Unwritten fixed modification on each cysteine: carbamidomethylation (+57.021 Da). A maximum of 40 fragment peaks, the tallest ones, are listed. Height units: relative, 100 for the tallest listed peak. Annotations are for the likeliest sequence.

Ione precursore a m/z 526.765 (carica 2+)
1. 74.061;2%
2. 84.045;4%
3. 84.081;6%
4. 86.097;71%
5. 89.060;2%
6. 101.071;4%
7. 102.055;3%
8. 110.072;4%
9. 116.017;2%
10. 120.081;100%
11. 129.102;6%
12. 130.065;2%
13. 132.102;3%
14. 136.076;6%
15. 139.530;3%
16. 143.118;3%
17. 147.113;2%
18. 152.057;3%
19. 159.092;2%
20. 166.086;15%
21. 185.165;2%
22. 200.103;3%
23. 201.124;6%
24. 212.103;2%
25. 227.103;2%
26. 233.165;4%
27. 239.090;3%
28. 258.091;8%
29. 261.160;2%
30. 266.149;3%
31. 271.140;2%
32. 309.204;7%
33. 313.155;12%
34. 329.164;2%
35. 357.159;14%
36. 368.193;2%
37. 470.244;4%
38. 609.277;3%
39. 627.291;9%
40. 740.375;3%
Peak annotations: 166.086 [y1]; 313.155 [y2]; 200.103 [b2]; 271.140 [b3]; 368.193 [b4]; 627.291 [b6]; 740.375 [b7]; 609.277 [b6-H2O]; 101.071 [a1]; 233.165 [internal-LF-CO]; 258.091 [internal-PC]; 261.160 [internal-LF]; 357.159 [internal-PCV]; 470.244 [internal-PCVL]; 84.045 [imm Q-NH3]; 86.097 [imm L/I]; 120.081 [imm F]
Sequence: QAAPCVLFF
Assignment confidence: confident
Next best: none close
Mods: only the fixed ones
Intensity explained: 78%
Backbone bonds with an ion: 6 of 8
Source protein: Transitional endoplasmic reticulum ATPase (Vcp, Q01853)
Location: 568-576
Taxon: Mus musculus
Peptide ends: one end was not made by the enzyme
Stretches of unproven order: Q1-A2, C5-V6

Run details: Source species: Mus musculus. Recorded for this sample: strain: NOD; material: pancreatic islets. Protease used: trypsin. Acquisition was done on timsTOF. Note that fragments of known charge are reported as if singly charged.